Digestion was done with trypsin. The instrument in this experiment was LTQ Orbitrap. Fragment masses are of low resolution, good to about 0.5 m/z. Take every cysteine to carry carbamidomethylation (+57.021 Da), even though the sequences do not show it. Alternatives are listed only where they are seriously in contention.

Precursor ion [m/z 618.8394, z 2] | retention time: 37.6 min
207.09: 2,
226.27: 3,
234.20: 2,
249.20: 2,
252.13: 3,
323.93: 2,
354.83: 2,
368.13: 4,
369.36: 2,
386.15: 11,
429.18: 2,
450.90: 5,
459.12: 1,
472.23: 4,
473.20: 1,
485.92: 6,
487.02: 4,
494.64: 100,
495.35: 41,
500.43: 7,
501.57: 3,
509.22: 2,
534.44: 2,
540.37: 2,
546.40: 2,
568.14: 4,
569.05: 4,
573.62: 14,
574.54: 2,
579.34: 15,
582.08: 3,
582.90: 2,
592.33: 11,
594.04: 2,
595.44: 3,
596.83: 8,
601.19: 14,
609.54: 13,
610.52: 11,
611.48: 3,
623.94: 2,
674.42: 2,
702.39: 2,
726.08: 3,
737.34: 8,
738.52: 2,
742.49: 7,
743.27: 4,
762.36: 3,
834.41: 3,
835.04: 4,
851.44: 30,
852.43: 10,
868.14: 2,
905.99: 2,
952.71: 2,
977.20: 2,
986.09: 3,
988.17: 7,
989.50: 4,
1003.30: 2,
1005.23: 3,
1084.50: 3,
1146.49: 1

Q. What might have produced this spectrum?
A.
* TFHNLEGSVVK[Label:13C(6)], very strong

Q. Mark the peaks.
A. b(2) = 249.20 | y(2) = 252.13 | b(3)-18 = 368.13 | b(3) = 386.15 | a(4) = 472.23 | y(9)^2 = 494.64 | y(5) = 495.35 | precursor-18^2 = 609.54 | y(7) = 737.34 | y(7) 13C = 738.52 | b(6) = 742.49 | y(8)-17 = 834.41 | y(8) = 851.44 | y(8) 13C = 852.43 | b(10) = 1084.50